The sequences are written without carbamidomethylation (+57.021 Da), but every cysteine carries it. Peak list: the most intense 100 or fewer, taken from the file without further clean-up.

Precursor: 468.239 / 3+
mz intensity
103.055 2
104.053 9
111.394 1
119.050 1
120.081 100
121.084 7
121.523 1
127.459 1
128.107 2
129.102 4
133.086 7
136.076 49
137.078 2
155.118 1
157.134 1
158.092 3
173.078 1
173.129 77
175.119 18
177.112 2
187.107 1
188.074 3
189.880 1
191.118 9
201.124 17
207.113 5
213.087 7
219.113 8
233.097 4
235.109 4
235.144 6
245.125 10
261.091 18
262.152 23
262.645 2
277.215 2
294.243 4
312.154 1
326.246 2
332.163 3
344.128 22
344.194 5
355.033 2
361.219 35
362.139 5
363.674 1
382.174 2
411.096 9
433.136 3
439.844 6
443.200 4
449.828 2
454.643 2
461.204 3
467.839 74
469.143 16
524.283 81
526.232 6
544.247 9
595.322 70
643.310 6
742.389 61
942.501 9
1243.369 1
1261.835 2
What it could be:
1. SIMETVFAYVSR [confident, 99%]
Molecular formula: C63H99N15O19S | Calculated mass: 1401.6962 Da | Backbone bonds with an ion: 9 of 11 | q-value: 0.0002 | Organism: Trypanosoma brucei | Precursor neutral mass: 1401.695 Da | Order not fixed by the main ion series: S1-I2, T5-V6
Peak assignments:
175.12 y1
262.15 y2
361.22 y3
524.28 y4
262.65 y4++
595.32 y5
742.39 y6
942.50 y8
201.12 b2
332.16 b3
461.20 b4
158.09 y1-NH3
245.13 y2-NH3
344.19 y3-NH3
443.20 b4-H2O
544.25 b5-H2O
643.31 b6-H2O
173.13 a2
187.11 internal VS
191.12 internal FA-CO
207.11 internal AY-CO
219.11 internal FA
233.10 internal ME-CO
235.11 internal AY
261.09 internal ME
344.13 internal MET-H2O
362.14 internal MET
382.17 internal FAY
104.05 imm. M
120.08 imm. F
136.08 imm. Y
121.08 imm. F 13C
137.08 imm. Y 13C

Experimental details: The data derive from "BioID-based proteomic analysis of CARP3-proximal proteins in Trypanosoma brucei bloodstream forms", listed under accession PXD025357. The sample analysed here came from Trypanosoma brucei. BioID streptavidin enrichment; short SDS-PAGE single band, reduction, alkylation, in-gel trypsin digest; nanoLC C18 108 min gradient on Q Exactive, positive mode, top-12 data-dependent HCD. Sample details: material: cells; time: bloodstream form. Digestion protease: trypsin. The mass spectrometer was Q Exactive. Where isotope peaks gave a fragment's charge, it was converted to its singly charged m/z.